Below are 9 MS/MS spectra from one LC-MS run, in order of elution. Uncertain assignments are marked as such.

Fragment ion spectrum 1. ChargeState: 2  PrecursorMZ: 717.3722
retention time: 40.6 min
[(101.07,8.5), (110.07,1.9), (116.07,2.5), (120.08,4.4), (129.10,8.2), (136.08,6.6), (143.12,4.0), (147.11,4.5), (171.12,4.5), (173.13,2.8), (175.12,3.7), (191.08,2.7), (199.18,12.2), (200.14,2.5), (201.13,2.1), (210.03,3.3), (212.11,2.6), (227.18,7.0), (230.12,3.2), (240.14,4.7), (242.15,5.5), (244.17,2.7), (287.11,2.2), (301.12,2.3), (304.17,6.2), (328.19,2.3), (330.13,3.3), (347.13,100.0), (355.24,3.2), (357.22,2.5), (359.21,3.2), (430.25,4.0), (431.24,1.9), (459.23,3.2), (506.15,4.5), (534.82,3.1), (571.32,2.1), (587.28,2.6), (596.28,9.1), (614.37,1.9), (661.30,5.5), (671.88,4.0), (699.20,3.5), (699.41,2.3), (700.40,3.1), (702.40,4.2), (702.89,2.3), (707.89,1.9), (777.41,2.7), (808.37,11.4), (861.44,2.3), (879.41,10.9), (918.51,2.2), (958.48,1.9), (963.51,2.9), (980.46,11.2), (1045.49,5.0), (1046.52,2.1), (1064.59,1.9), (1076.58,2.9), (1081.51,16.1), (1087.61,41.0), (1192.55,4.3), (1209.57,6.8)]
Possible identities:
1) AVAFSNDDAIAPSR, 65%
Fragment assignments: 242.15 b3, 1045.49 y10, 171.12 b2, 120.08 imm(F), 430.25 y4, 143.12 a2, 175.12 y1, 359.21 y3, 614.37 y6, 958.48 y9

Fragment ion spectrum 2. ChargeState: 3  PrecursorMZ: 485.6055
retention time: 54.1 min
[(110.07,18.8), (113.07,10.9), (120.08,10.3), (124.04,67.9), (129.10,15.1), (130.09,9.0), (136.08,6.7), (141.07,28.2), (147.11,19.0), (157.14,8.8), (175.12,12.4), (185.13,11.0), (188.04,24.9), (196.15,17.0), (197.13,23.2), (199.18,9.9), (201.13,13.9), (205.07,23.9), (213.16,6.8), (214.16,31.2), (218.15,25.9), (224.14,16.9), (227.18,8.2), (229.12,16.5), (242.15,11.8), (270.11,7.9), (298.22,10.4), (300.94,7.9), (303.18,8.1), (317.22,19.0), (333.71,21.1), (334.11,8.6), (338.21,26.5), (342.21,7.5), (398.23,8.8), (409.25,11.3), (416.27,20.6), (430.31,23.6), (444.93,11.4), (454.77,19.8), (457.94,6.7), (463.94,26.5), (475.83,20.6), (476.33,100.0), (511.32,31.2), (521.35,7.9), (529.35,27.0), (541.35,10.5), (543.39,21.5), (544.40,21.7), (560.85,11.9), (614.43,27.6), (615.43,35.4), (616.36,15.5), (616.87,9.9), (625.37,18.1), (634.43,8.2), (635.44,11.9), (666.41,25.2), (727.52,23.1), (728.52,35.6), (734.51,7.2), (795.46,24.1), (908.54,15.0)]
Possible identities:
1) GM(+15.99)EVLLEHLLQR as its M+1 isotope, 99%
Fragment assignments: 511.32 y8++, 141.07 b2-CH4SO, 529.35 y4, 463.94 p-CH4SO+++, 666.41 y5, 795.46 y6, 205.07 b2, 333.71 y5++, 416.27 y3, 454.77 y7++, 110.07 imm(H), 625.37 y10++, 908.54 y7, 175.12 y1, 560.85 y9++, 398.23 y6++, 334.11 b3, 303.18 y2, 270.11 b3-CH4SO, 342.21 int EVL

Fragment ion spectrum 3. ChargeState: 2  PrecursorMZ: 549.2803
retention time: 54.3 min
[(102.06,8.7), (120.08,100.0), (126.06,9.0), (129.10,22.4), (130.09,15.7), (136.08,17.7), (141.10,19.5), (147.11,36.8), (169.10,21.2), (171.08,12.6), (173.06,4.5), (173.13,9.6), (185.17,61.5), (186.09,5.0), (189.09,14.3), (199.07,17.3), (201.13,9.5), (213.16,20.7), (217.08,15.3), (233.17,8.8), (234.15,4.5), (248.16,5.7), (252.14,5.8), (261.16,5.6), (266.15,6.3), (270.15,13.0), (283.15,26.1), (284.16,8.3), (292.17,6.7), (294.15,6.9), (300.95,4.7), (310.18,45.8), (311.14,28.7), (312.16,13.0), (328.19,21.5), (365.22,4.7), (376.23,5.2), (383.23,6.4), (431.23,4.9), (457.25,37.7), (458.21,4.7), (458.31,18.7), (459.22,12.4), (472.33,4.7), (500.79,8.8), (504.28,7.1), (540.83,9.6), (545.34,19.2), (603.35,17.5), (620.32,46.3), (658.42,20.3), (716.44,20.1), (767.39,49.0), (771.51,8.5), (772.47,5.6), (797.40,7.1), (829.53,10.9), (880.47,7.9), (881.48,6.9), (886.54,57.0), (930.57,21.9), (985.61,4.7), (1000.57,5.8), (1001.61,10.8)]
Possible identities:
1) ESIFYFYK as its M+1 isotope, 99%
Fragment assignments: 120.08 imm(F), 767.39 y5, 620.32 y4, 310.18 y2, 457.25 y3, 147.11 y1, 311.14 int FY, 283.15 int FY-CO, 129.10 y1-H2O, 136.08 imm(Y), 199.07 b2-H2O, 130.09 y1-NH3, 217.08 b2, 189.09 a2, 312.16 b3-H2O, 459.22 b4-H2O, 173.13 int SI-CO, 201.13 int SI, 233.17 int IF-CO, 102.06 a1, 880.47 y6, 292.17 y2-H2O, 261.16 int IF, 458.21 int FYF

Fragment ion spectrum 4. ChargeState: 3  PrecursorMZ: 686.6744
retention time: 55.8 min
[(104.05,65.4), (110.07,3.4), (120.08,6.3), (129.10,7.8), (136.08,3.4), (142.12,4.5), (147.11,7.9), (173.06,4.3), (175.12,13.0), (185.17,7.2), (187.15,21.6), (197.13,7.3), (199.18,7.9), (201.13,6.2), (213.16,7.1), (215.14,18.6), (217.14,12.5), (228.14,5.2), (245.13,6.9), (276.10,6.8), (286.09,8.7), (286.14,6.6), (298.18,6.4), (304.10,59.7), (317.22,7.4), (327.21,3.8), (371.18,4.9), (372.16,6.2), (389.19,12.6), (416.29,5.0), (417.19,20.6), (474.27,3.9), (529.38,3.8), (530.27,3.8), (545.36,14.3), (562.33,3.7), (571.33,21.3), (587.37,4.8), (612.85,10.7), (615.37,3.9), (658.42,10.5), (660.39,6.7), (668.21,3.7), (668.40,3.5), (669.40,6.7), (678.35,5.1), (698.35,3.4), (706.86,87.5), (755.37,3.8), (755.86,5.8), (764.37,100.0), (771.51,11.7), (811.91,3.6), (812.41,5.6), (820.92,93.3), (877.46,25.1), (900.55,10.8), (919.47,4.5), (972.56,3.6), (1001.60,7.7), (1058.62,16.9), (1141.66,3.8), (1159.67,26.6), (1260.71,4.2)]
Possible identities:
1) GDMLIDGGNTFFEDTIRR as its M+1 isotope, 99%
Fragment assignments: 764.37 y13++, 820.92 y14++, 706.86 y12++, 104.05 imm(M), 304.10 b3, 877.46 y15++, 187.15 int TI-CO, 417.19 b4, 215.14 int TI, 545.36 y4, 175.12 y1, 389.19 a4, 217.14 int ML-CO, 286.09 b3-H2O, 197.13 int TI-H2O, 245.13 int ML, 276.10 a3, 660.39 y5, 286.14 int IDG, 120.08 imm(F), 755.86 y13-NH3++, 812.41 y14-NH3++, 678.35 y11++, 919.47 y7-NH3, 173.06 b2, 755.37 y13-H2O++, 530.27 b5, 811.91 y14-H2O++

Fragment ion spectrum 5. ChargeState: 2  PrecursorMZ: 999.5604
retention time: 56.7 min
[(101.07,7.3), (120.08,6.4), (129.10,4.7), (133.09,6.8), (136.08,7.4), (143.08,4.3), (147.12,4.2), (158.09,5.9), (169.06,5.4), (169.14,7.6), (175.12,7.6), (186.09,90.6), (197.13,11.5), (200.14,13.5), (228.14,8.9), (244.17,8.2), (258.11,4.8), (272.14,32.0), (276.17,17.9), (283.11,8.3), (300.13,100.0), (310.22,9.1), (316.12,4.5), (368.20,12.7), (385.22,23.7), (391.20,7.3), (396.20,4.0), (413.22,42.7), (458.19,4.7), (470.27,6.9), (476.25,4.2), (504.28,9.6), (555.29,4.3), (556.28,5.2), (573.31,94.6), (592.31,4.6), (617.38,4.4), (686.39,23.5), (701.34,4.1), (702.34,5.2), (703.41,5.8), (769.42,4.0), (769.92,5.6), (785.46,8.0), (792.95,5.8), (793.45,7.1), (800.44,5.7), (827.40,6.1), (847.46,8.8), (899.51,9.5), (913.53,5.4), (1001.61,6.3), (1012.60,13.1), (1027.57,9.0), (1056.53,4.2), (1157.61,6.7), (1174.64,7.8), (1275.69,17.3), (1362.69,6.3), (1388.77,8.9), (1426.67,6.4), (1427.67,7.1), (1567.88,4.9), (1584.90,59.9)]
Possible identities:
1) NANIPVITFNQVLPSNQK as its M+1 isotope, 99%
Fragment assignments: 300.13 b3, 573.31 y5, 186.09 b2, 1584.90 y14, 413.22 b4, 272.14 a3, 385.22 a4, 686.39 y6, 1275.69 y11, 200.14 int NI-CO, 197.13 int PV, 310.22 int IPV, 1027.57 y9, 1388.77 y12, 228.14 int NI, 283.11 b3-NH3, 785.46 y7, 1174.64 y10, 169.14 int PV-CO, 101.07 imm(Q), 793.45 y14++ 13C, 1157.61 y10-NH3, 120.08 imm(F), 158.09 a2, 792.95 y14++, 169.06 b2-NH3, 913.53 y8, 556.28 y5-NH3, 1567.88 y14-NH3, 129.10 y1-H2O, 555.29 y5-H2O, 147.12 y1, 476.25 y4, 396.20 b4-NH3

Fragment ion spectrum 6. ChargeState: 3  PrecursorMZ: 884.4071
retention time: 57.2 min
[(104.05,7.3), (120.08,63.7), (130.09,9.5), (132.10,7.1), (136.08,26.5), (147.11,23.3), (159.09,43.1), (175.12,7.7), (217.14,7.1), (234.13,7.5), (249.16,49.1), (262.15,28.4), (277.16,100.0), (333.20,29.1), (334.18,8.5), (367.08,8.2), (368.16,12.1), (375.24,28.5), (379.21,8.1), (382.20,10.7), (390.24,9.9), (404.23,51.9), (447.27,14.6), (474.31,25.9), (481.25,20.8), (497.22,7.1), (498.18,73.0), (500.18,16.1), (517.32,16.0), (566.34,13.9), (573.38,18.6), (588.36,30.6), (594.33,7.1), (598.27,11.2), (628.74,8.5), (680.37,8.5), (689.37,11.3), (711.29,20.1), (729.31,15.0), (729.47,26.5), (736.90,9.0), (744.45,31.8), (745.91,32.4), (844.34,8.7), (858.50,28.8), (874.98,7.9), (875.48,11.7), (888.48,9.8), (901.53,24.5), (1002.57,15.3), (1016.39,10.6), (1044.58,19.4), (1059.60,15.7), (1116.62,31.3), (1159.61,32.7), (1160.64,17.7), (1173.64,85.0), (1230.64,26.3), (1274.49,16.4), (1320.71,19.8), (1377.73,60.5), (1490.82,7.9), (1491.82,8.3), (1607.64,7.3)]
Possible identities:
1) MIHDTMN(+0.98)GDGSNFADWNGVAIAWK, 98%
Fragment assignments: 120.08 imm(F), 404.23 y3, 159.09 imm(W), 1159.61 y10, 744.45 y7, 588.36 y5, 333.20 y2, 858.50 y8, 1230.64 y11, 147.11 y1, 711.29 b13++, 1044.58 y9, 1274.49 b12, 517.32 y4, 729.31 b6, 598.27 b5, 382.20 b3, 1016.39 b9, 130.09 y1-NH3, 844.34 b7, 628.74 b12-H2O++, 1607.64 b15, 104.05 imm(M), 217.14 a2, 497.22 b4

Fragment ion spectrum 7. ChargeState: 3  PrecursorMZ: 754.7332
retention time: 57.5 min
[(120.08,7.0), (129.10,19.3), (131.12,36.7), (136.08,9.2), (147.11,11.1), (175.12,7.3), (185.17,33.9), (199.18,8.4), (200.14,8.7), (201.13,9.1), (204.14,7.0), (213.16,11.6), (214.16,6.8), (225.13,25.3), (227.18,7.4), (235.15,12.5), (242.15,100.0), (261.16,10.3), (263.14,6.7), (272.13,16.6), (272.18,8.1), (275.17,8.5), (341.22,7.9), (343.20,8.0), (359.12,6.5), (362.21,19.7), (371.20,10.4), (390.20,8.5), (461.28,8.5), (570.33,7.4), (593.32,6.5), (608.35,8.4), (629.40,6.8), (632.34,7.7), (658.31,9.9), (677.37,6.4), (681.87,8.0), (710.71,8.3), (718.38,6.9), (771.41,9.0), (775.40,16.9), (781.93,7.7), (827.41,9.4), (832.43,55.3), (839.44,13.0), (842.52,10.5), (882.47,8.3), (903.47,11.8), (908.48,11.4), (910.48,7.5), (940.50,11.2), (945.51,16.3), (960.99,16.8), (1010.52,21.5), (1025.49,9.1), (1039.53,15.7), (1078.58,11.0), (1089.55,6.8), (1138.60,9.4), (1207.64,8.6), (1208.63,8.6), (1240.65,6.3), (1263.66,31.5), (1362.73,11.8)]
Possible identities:
1) IQVDGADSLVGQGIHYFVTNK as its M+1 isotope, 99%
Fragment assignments: 242.15 b2, 185.17 int LV-CO, 1263.66 y11, 225.13 b2-NH3, 1010.52 y19++, 362.21 y3, 129.10 y1-H2O, 960.99 y18++, 272.13 int VDG, 839.44 y15++, 903.47 y17++, 1362.73 y12, 213.16 int LV, 908.48 y7, 147.11 y1, 1078.58 y9, 261.16 y2, 136.08 imm(Y), 201.13 int SL, 771.41 y6, 461.28 y4, 608.35 y5, 681.87 y12++, 341.22 b3, 781.93 y14++, 632.34 y11++, 120.08 imm(F), 214.16 a2, 359.12 int DGAD

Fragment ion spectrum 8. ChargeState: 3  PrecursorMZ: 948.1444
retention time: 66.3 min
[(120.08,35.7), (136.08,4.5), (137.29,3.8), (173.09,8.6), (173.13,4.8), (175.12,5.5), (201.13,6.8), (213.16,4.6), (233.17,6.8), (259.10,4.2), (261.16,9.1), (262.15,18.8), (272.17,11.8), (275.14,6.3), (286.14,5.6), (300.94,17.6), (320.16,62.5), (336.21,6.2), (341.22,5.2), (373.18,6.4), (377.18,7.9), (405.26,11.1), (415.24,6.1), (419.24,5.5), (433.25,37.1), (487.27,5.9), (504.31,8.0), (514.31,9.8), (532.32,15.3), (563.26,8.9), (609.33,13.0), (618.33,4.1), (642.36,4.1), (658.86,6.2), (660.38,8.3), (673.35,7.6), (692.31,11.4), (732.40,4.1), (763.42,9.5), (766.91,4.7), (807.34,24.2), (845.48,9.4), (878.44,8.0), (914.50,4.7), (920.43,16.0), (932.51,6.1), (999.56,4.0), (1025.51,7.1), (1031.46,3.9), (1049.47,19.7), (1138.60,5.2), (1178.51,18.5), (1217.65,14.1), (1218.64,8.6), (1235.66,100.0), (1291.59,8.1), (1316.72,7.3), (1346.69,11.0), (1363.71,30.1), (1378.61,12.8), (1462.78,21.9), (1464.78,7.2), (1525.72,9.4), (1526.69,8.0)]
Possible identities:
1) VVHPAPMLSLGDVFSLEELDEWDSR as its M+1 isotope, 99%
Fragment assignments: 120.08 imm(F), 807.34 y6, 1049.47 y8, 262.15 y2, 1178.51 y9, 920.43 y7, 1217.65 b12, 609.33 b12++, 1378.61 y11, 692.31 y5, 1525.72 y12, 845.48 b8, 563.26 y4, 1291.59 y10, 377.18 y3, 1316.72 b13, 373.18 int SLGD, 658.86 b13++, 336.21 b3, 932.51 b9, 286.14 int LGD, 175.12 y1, 766.91 b15-H2O++, 914.50 b9-H2O, 732.40 b7, 1031.46 y8-H2O

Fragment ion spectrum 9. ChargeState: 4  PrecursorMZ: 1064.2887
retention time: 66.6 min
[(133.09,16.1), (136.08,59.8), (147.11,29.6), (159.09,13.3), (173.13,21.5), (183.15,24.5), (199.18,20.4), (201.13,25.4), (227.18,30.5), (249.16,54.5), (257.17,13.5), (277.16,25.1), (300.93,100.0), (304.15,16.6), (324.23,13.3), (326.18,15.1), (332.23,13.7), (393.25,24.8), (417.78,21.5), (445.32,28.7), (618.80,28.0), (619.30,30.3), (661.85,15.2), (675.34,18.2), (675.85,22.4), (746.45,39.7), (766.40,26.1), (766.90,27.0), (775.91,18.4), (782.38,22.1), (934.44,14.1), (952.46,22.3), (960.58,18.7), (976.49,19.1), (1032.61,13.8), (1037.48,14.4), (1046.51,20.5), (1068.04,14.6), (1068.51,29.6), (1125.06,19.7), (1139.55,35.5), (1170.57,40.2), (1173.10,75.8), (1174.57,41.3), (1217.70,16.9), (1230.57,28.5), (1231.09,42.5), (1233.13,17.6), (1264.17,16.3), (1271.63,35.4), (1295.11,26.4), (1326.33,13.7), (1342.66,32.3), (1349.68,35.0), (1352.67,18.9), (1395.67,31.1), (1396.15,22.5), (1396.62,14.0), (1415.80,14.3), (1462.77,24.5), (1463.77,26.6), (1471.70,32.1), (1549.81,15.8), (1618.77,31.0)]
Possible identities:
1) YLEDLADRYPIISIEDPIDENEWEDWATITAELGKK as its M+3 isotope, 70%
2) YLEDLADRYPIISIEDPIDEN(+0.98)EWEDWATITAELGKK as its M+2 isotope, 20%
Fragment assignments under the best match: 1173.10 y20++, 136.08 imm(Y), 249.16 a2, 746.45 y7, 1139.55 b9, 1349.68 b11, 1342.66 y23-H2O++, 1395.67 b23++, 619.30 b10++ 13C, 147.11 y1, 445.32 y4, 1230.57 y21++, 618.80 b10++, 766.90 b13-NH3++, 1463.77 b12 13C, 1295.11 y22++, 766.40 b13-H2O++, 277.16 b2, 1462.77 b12, 675.85 b11++ 13C, 782.38 y20+++, 976.49 b8, 960.58 y9, 675.34 b11++, 1217.70 y11, 1549.81 b13, 326.18 int DPI, 332.23 y3, 324.23 int PII, 159.09 imm(W)

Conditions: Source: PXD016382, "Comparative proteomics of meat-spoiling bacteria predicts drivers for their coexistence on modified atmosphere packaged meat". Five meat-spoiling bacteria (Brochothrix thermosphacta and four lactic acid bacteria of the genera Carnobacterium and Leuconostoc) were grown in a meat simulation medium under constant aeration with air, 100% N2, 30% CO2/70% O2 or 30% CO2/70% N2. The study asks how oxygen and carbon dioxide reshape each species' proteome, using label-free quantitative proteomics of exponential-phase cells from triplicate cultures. The sample: material: bacterial cells; medium: meat simulation medium; time: exponential growth phase. The sample was digested using trypsin. The spectra come from Q Exactive HF-X, and fragmentation was by HCD.